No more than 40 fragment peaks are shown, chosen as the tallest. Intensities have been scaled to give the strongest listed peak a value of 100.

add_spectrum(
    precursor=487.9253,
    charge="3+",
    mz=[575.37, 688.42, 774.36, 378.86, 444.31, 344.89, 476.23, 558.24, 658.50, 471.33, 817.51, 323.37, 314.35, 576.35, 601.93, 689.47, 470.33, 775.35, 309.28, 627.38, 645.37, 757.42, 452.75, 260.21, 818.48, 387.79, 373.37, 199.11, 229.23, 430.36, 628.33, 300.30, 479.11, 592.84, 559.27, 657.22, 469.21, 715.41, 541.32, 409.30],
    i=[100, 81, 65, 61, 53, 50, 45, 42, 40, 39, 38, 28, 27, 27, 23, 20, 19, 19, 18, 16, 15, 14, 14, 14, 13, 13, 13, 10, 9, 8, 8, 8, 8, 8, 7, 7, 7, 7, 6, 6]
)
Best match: MQLNASEISDLIK, probability 99%
PTMs: none
Chemical formula: C62H108N16O22S
Calculated monoisotopic mass: 1460.7545 Da
Mass error: -0.3 ppm
Intensity explained: 84%
Residues whose order the peaks leave open: M1-A5, S9-D10
Peak annotations: 260.21: y2 +IK, 373.37: y3 +L, 575.37: y5 +SD, 688.42: y6 +I, 344.89: y6^2+, 817.51: y7 +E, 409.30: y7^2+, 452.75: y8^2+ +S, 558.24: b5, 645.37: b6 +S, 323.37: b6^2+, 774.36: b7 +E, 387.79: b7^2+, 444.31: b8^2+ +I, 658.50: b12^2+, 470.33: y4-18, 471.33: y4-17, 469.21: b4-18, 541.32: b5-17, 314.35: b6-18^2+, 378.86: b7-18^2+, 601.93: b11^2+ or y11^2+, 559.27: b5 isotope, 576.35: y5 isotope, 689.47: y6 isotope, 775.35: b7 isotope, 818.48: y7 isotope

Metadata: The study covers Bathymodiolus thermophilus and Bathymodiolus azoricus. Experimental condition: material: gill tissue. The enzyme used for digestion was trypsin. Fragment tolerance: 0.5 m/z.